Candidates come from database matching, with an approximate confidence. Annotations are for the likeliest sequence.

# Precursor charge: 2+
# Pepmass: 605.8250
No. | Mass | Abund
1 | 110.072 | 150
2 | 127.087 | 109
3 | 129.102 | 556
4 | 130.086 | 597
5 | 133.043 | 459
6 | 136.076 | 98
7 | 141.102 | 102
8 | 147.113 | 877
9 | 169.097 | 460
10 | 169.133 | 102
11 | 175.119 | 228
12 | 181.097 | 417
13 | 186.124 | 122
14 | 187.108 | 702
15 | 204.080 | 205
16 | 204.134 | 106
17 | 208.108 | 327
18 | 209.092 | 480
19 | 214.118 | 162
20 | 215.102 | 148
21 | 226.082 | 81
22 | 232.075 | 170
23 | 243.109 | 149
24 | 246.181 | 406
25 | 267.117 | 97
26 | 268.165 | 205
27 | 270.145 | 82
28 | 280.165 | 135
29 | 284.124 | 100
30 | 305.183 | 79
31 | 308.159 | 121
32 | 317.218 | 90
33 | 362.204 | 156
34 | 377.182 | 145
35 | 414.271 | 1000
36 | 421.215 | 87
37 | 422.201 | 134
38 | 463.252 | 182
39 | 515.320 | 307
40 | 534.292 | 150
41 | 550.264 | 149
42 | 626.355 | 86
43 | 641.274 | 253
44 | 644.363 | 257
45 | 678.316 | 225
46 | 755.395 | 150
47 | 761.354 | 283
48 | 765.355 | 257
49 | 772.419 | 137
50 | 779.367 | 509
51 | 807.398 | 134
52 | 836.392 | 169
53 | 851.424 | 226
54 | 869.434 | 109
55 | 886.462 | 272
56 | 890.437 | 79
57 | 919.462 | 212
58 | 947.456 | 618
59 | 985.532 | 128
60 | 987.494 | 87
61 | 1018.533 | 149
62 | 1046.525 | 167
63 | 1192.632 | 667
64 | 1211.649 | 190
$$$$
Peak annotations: 147.113 y1 +K, 246.181 y2 +V, 317.218 y3 +A, 414.271 y4 +P, 515.320 y5 +T, 644.363 y6 +E, 772.419 y7 +Q, 886.462 y8 +N, 985.532 y9 +V, 129.102 y1-H2O, 130.086 y1-NH3, 626.355 y6-H2O, 755.395 y7-NH3, 869.434 y8-NH3, 208.108 b2-H2O, 209.092 b2-NH3, 308.159 b3-NH3, 421.215 b4-H2O, 422.201 b4-NH3, 550.264 b5-NH3, 678.316 b6-H2O, 779.367 b7-H2O, 947.456 b9-H2O, 1046.525 b10-H2O, 141.102 internal PA-CO, 169.097 internal PA, 186.124 internal VN-CO, 214.118 internal VN, 243.109 internal NQ, 268.165 internal PAV, 270.145 internal TPA
Top candidate: QPVNQETPAVK, 0.99
Molecular formula: C52H87N15O18
Intensity explained: 57%
Bonds covered: 9 of 10

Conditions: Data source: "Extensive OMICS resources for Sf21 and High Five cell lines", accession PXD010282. Species listed for the study: Spodoptera frugiperda and Trichoplusia ni. Conditions of this sample: strain: Sf21; material: cells; extract: tryptic peptides, high pH reversed-phase prefractionated; method: MaxQuant Andromeda peak list, HCD FTMS. For digestion, trypsin was used. The peak lists were processed by MaxQuant, which moves fragments of known charge to their 1+ m/z.